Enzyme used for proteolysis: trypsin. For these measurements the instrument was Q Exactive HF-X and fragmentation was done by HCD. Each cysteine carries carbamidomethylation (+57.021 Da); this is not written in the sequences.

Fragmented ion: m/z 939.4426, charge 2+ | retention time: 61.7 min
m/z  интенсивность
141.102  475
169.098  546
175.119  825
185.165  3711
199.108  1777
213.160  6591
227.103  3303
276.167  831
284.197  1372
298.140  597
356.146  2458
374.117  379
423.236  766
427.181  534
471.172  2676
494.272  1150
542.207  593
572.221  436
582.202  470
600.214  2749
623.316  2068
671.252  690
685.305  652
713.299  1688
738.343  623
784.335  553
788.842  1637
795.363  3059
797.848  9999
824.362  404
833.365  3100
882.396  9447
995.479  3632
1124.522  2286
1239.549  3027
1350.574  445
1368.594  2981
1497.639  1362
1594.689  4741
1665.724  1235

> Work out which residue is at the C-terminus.
Arginine, symbol R.

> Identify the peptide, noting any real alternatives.
VLAPEEDEISGDEAFTR
Posterior probability: 99%

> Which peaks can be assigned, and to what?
{"797.85": "y14(2+)", "882.40": "y8", "213.16": "b2", "1594.69": "y14", "185.17": "a2", "995.48": "y9", "227.10": "int(PE)", "833.37": "y15(2+)", "795.36": "y7", "1239.55": "y11", "1368.59": "y12", "600.21": "int(PEEDE)", "471.17": "int(PEED)", "356.15": "int(PEE)", "1124.52": "y10", "623.32": "y5", "199.11": "int(PE-CO)", "713.30": "int(PEEDEI)", "788.84": "y14-H2O(2+)", "284.20": "b3", "1497.64": "y13", "1665.72": "y15", "494.27": "y4", "276.17": "y2", "175.12": "y1", "423.24": "y3", "738.34": "y6", "298.14": "int(APE)", "169.10": "int(AP)", "427.18": "int(APEE)", "141.10": "int(AP-CO)", "1350.57": "y12-H2O", "824.36": "y15-H2O(2+)", "374.12": "int(EED)"}

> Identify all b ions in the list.
b2 and b3.

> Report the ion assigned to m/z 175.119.
That peak, m/z 175.119, is y1: the last residue (R), charge 1+.

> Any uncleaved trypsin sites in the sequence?
None.

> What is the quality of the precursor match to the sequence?
The calculated value is m/z 939.4418, and the resulting error is +0.8 ppm.